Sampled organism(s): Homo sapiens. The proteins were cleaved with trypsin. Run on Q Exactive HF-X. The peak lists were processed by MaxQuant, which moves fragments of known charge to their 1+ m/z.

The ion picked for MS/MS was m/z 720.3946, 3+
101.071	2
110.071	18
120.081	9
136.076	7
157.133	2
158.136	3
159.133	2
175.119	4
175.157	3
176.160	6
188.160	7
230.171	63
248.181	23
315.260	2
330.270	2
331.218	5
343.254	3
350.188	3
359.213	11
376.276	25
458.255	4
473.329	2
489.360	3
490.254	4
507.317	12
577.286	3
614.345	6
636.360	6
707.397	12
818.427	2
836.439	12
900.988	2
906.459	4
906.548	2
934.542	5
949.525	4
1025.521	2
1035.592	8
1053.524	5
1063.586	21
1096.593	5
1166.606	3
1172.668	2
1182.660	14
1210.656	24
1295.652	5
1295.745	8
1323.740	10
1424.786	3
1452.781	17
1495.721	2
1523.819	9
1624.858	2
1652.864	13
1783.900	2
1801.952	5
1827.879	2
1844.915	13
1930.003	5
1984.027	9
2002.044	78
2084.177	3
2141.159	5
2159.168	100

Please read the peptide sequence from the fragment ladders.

In neutral form, the 3+ precursor at m/z 720.3946 has a mass of 2158.162 Da.

The y ions, taken from the C-terminus, build up from water plus a proton (19.018):
y1 376.276: +357.258 = K(+229.16)
y2 507.317: +131.041 = M
y3 636.360: +129.043 = E
y4 707.397: +71.037 = A
y5 836.439: +129.042 = E
y6 949.525: +113.086 = L/I
y7 1096.593: +147.068 = F
Step from the last y ion to MH+: 1062.58 = a stretch of undetermined residues

b ladder, starting at 1.007 for a proton, read from the N-terminus:
b1 359.213: +358.206 = E with the terminal +229.16
b2 490.254: +131.041 = M
b3 577.286: +87.032 = S
b4 934.542: +357.256 = K(+229.16)
b5 1063.586: +129.044 = E
b6 1210.656: +147.070 = F
b7 1323.740: +113.084 = L/I
b8 1452.781: +129.041 = E
b9 1523.819: +71.038 = A
b10 1652.864: +129.045 = E
b11 1783.900: +131.036 = M
Subtract the last b ion from the whole peptide (MH+, less water): 357.26 = K(+229.16)

Matched to [TMT6plex]-EMSK[TMT6plex]EFIEAEMK[TMT6plex], 2158.162 Da calc. The ladders do not distinguish L from I.

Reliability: firm
Peak annotations:
2159.168,parent
230.171,intact tag
376.276,y1
1210.656,b6
1063.586,b5
1452.781,b8
1182.660,a6
1652.864,b10
707.397,y4
836.439,y5
507.317,y2
359.213,b1
1323.740,b7
120.081,F immonium
1523.819,b9
1295.745,a7
1035.592,a5
636.360,y3
934.542,b4
331.218,a1
1096.593,y7
490.254,b2
949.525,y6
1424.786,a8
577.286,b3
906.548,a4
1624.858,a10
818.427,y5-H2O
900.988,y11^2
1783.900,b11